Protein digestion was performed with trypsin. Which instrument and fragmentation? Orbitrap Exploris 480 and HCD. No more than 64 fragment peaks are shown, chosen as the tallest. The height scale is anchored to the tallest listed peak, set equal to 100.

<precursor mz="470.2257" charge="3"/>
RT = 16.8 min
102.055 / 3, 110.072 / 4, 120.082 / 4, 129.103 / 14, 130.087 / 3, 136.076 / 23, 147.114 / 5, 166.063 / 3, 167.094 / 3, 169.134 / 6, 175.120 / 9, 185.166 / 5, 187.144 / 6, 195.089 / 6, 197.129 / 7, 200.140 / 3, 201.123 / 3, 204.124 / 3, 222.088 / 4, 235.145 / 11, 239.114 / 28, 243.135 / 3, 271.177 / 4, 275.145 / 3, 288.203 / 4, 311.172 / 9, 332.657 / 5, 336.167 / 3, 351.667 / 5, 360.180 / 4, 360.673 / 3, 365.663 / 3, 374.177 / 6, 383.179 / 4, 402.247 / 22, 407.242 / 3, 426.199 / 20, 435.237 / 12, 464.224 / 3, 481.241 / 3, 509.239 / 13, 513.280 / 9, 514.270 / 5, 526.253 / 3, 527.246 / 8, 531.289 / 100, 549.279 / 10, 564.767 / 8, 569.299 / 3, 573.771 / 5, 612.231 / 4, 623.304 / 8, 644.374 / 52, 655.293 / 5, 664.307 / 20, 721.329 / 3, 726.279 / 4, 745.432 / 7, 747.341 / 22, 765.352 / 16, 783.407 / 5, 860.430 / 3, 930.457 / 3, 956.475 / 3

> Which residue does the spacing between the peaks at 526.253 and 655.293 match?
Delta = 129.040; match: glutamate (E) (residue mass 129.043).

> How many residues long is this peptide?
Residues: 11.

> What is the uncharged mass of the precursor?
Subtract 1.00728 from the m/z and multiply the result by 3: 1407.655 Da.

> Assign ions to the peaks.
mz,ion
147.114,y1
526.253,y4
655.293,y5
930.457,y7
573.771,y9++
623.304,y10++
129.103,y1-H2O
130.087,y1-NH3
564.767,y9-H2O++
374.177,b3-H2O
235.145,a2
464.224,parent-H2O+++
102.055,imm(E)
120.082,imm(F)
136.076,imm(Y)

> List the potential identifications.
{"YVESFKEYSEK": "99%"}
Probably co-isolated: THPVNDTIENLR (3+, m/z 470.25): y1 175.120, b2 239.114, y2 288.203, b3 336.167, y3 402.247, b4 435.237, y4 531.289, b5 549.279, y5 644.374, b6 664.307, b7 765.352